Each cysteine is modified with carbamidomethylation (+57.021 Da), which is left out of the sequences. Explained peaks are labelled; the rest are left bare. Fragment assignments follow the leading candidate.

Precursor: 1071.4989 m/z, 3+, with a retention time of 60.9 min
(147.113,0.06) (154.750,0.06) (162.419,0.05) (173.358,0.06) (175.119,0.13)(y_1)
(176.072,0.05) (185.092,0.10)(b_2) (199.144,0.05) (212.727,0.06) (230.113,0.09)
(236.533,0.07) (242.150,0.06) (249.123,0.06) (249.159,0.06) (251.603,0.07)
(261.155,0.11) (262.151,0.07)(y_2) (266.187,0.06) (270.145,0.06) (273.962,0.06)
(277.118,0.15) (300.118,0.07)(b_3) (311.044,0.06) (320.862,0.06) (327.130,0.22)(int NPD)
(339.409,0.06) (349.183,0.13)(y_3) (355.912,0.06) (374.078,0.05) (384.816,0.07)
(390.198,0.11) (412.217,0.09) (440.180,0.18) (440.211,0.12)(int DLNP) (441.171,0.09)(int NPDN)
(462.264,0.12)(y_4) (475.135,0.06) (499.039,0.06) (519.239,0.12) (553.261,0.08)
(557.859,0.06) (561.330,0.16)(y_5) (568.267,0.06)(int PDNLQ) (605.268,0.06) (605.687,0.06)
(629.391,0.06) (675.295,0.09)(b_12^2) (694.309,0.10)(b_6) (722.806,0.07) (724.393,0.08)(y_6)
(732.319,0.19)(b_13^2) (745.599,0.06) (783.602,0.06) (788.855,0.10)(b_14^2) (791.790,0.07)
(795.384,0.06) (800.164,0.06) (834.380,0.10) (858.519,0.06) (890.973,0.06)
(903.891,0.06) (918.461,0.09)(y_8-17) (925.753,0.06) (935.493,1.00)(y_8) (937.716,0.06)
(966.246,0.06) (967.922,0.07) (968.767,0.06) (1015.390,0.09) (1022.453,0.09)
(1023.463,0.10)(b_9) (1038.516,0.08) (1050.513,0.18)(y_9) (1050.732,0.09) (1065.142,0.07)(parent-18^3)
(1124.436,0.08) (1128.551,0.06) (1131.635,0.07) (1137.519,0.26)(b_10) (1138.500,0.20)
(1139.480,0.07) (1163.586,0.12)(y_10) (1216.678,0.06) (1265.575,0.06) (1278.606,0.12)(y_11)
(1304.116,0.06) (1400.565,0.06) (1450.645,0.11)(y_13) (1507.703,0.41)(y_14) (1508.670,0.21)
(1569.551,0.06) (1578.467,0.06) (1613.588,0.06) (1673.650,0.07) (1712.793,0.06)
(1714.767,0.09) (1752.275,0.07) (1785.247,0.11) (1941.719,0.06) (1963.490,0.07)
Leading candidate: PSDEHKTDLNPDNLQGGDDLDPNYVLSSR at M+1, very likely, 85%
Protein: Creatine kinase B-type (CKB, P12277); Protein positions: 102-130; Protein's organism: Homo sapiens; Observed mass: 3211.475 Da (M+1 peak)

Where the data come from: The sample was sourced from Homo sapiens. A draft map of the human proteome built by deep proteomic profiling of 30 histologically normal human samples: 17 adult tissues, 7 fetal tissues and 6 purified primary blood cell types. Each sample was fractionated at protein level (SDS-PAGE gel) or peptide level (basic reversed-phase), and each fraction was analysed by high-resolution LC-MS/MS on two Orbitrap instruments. Experimental condition: clinical group: histologically normal; time: adult; material: retina; extract: basic reversed-phase peptide fractionation; method: basic reversed-phase fractionation, LTQ Orbitrap Elite; fraction: 02. The proteins underwent trypsin digestion. How were the ions fragmented? By HCD.